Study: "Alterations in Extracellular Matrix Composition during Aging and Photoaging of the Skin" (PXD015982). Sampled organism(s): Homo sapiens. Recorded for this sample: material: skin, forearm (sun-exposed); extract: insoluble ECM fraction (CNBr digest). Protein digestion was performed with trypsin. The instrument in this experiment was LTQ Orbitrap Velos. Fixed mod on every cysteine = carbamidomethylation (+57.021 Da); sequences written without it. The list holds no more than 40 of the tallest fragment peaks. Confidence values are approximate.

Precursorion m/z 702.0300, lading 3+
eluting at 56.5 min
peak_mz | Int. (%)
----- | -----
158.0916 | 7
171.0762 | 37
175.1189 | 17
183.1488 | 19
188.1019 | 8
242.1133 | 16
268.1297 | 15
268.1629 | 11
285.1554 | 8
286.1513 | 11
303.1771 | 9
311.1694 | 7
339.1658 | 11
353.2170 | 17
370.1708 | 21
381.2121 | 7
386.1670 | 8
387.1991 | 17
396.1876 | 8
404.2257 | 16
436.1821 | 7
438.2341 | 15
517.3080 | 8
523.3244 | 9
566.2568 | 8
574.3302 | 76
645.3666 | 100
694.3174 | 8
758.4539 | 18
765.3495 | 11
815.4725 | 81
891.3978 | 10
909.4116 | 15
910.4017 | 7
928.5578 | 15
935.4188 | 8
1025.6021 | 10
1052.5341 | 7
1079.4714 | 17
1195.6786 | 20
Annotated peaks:
* 158.0916 = y1-NH3
* 171.0762 = internal-P[+15.9949]G
* 175.1189 = y1
* 242.1133 = internal-P[+15.9949]GA
* 268.1297 = internal-GPP[+15.9949]
* 268.1629 = internal-GPL
* 286.1513 = y3-NH3
* 303.1771 = y3
* 339.1658 = internal-PP[+15.9949]GA
* 370.1708 = internal-P[+15.9949]GAQ
* 381.2121 = internal-P[+15.9949]GPL
* 386.1670 = b5
* 387.1991 = y4-NH3
* 396.1876 = internal-QGPP[+15.9949]
* 404.2257 = y4
* 438.2341 = internal-P[+15.9949]GPLG
* 517.3080 = y5
* 574.3302 = y6
* 645.3666 = y7
* 758.4539 = y8
* 815.4725 = y9
* 891.3978 = b11-H2O
* 909.4116 = b11
* 928.5578 = y10
* 1025.6021 = y11
* 1079.4714 = b13
* 1195.6786 = y13
Potential peptides:
  GSP[+15.9949]GAQGPP[+15.9949]GAP[+15.9949]GPLGIAGITGAR	0.50
  GSPGAQGP[+15.9949]P[+15.9949]GAP[+15.9949]GPLGIAGITGAR	0.05
  none of these	0.45
Localization is not certain.
Measured neutral mass: 2103.068 Da